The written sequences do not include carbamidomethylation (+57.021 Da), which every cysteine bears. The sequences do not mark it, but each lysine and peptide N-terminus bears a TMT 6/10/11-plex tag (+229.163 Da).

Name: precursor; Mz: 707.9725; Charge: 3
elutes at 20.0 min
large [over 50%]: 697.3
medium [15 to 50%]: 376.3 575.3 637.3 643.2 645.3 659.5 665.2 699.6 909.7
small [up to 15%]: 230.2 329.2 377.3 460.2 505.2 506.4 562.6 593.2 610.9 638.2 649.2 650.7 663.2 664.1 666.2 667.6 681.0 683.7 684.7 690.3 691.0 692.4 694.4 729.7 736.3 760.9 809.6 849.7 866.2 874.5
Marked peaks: 376.3 (y1+), 665.2 (y3+), 809.6 (b12++), 505.2 (y2+), 736.3 (y4+), 666.2 (y3+ M+1), 562.6 (y7++), 684.7 (b10-H2O++), 377.3 (y1+ M+1)
Peptide: NESSNAS(ph)EEEACEK
How sure: 60%
Alternative assignments: NESS(ph)NASEEEACEK [20%]; NES(ph)SNASEEEACEK [20%]
Positional isomers that this scan does not fully resolve.
Organism: Homo sapiens; Precursor neutral mass: 2120.896 Da

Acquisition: The sample was prepared from Homo sapiens. Sample conditions: strain: HEK293T; material: cells; extract: phosphopeptide enrichment (Fe-NTA); fraction: 1. enzyme=trypsin. Data were collected with CID fragmentation on Orbitrap Fusion Lumos. MS2 resolution: low (0.5 m/z tolerance).